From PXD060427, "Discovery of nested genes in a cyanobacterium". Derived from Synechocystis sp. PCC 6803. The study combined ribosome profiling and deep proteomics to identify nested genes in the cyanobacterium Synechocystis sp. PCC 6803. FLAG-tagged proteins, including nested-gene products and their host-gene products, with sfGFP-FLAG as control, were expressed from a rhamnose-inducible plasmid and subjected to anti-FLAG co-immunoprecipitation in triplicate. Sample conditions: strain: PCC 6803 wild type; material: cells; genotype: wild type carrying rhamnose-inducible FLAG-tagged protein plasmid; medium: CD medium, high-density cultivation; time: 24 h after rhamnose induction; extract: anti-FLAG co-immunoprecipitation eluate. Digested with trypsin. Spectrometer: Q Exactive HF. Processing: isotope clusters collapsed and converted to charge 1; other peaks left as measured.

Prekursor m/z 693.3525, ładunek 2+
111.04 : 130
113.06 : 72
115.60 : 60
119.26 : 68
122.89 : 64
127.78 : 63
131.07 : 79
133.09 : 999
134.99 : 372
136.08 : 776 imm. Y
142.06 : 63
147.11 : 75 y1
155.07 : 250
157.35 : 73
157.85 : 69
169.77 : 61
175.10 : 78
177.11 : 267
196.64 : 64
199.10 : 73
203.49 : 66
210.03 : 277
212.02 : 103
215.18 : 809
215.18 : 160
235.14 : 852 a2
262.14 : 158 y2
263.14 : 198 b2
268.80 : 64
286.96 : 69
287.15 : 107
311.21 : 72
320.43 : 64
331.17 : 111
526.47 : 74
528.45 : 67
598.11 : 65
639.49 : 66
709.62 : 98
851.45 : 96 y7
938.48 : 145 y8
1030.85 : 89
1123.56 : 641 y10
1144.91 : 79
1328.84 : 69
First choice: VYGQSYAELIDK
Match confidence: probable, 90%
Modified residues: none | Chemical formula: C63H96N14O21 | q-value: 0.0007 | From protein: D-alanyl-D-alanine carboxypeptidase (slr1924, P74474) | Species: Synechocystis sp.